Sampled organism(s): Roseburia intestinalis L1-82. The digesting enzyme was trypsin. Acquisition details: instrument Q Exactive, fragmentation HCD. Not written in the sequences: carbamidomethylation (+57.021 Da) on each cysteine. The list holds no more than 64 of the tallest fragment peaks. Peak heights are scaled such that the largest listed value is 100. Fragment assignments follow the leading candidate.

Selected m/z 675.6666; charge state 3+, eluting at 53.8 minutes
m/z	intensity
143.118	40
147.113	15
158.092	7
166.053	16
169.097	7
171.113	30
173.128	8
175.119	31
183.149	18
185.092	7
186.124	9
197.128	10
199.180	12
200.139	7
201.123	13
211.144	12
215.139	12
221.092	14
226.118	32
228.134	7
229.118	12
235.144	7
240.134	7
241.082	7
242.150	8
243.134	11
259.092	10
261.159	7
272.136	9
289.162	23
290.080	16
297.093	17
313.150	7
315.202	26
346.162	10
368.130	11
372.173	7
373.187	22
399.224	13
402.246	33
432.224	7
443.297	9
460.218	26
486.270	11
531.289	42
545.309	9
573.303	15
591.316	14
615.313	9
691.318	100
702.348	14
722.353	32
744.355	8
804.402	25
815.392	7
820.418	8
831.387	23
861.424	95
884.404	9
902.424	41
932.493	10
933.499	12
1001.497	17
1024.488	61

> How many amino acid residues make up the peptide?
Its length is 17 residues.

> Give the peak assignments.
{"175.119": "y1", "289.162": "y2", "402.246": "y3", "531.289": "y4", "691.318": "y5", "346.162": "y5^2", "804.402": "y6", "861.424": "y7", "1024.488": "y8", "185.092": "b2", "313.150": "b3", "460.218": "b4", "573.303": "b5", "702.348": "b6", "831.387": "b7", "902.424": "b8", "1001.497": "b9", "158.092": "y1-NH3", "272.136": "y2-NH3", "432.224": "a4", "545.309": "a5", "143.118": "internal-AV-CO", "171.113": "internal-AV", "200.139": "internal-IN-CO", "215.139": "internal-IE-CO", "221.092": "internal-YG", "226.118": "internal-PQ", "228.134": "internal-IN", "241.082": "internal-EE-H2O", "243.134": "internal-IE", "259.092": "internal-EE", "261.159": "internal-FI", "290.080": "internal-CE", "373.187": "internal-PQF", "486.270": "internal-PQFI", "615.313": "internal-PQFIE", "744.355": "internal-PQFIEE"}

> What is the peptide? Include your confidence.
SPQFIEEAVYGLCEINR
Confidence: 99%

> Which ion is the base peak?
For m/z 691.318, the assignment is y5: the last 5 residues (CEINR), charge 1+.

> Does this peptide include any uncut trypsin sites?
No.